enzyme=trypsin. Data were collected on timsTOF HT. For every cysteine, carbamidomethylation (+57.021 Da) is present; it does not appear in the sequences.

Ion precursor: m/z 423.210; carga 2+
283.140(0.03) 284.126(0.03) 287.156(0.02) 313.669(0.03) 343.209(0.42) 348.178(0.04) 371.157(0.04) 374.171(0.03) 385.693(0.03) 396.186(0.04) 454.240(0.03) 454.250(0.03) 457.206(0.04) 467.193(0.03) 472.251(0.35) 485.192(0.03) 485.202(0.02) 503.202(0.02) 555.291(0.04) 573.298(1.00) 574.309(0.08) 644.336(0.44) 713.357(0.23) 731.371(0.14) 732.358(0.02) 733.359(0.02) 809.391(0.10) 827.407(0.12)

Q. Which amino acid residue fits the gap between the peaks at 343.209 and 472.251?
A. Here the gap is 129.042, a match for glutamate (E) with its residue mass of 129.043.

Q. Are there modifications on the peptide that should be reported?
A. Negative.

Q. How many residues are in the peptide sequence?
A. 9 amino acid residues.

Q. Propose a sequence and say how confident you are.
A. GGSATEPAR - secure, 99%

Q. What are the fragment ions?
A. 573.30 y5, 644.34 y6, 343.21 y3, 472.25 y4, 713.36 y7-H2O, 731.37 y7, 555.29 y5-H2O, 454.24 y4-H2O, 374.17 b5, 313.67 y6-H2O++, 385.69 y8-H2O++, 485.20 b6-H2O, 287.16 y5++, 503.20 b6

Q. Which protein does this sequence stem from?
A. Baseplate J family protein (A0AB39AI81, Pseudomonas phage), residues 428 to 436.

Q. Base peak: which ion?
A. The peak at m/z 573.298 belongs to y5, i.e. the last 5 residues (TEPAR), charge 1+.